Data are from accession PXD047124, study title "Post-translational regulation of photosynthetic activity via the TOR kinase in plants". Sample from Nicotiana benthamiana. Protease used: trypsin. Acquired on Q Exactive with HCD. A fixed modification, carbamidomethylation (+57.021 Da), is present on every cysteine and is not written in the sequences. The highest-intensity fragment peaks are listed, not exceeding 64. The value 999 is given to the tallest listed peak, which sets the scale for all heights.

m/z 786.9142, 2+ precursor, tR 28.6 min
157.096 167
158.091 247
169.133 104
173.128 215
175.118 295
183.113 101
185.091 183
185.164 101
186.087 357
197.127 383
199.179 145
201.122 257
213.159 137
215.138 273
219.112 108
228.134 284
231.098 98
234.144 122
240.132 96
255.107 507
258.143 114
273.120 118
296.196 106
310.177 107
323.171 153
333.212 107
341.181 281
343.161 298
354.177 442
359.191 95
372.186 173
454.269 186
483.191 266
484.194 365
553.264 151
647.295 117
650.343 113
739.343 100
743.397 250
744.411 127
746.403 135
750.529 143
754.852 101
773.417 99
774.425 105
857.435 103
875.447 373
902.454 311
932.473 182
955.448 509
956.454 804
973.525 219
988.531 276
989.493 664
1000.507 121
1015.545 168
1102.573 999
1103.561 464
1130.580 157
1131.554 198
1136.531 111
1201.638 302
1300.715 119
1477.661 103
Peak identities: 234.144 = y2+, 333.212 = y3+, 746.403 = y7+, 875.447 = y8+, 988.531 = y9+, 1102.573 = y10+, 1201.638 = y11+, 1300.715 = y12+, 186.087 = b2+, 273.120 = b3+, 372.186 = b4+, 857.435 = y8-H2O+, 255.107 = b3-H2O+, 354.177 = b4-H2O+, 158.091 = a2+, 240.132 = internal ASV-H2O, 258.143 = internal ASV
What it could be:
1. NASVVNLEDANLVSK, near certain, 99%
Mods: none
Formula: C66H113N19O25
Share of listed intensity explained: 31%
Backbone bonds with an ion: 9 of 14
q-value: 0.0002
Neutral mass: 1571.814 Da